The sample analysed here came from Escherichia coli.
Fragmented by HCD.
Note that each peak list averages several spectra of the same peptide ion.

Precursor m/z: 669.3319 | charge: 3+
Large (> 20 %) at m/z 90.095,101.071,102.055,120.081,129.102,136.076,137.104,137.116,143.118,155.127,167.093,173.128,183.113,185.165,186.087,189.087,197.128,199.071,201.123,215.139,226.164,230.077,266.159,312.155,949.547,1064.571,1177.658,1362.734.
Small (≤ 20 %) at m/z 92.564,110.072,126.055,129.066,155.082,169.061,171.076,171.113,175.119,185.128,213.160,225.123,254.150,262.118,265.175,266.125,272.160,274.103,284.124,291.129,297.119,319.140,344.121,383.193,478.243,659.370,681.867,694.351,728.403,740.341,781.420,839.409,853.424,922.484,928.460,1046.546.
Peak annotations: 110.072 (y2 2+), 201.123 (b2), 183.113 (b2-H2O), 312.155 (b3-H2O), 173.128 (a2), 102.055 (immonium E)
Likeliest peptide: ISELSEGQ(deam)IDTLR(cit)DEVAK(deam) (confidence 60%) or something else (confidence 40%)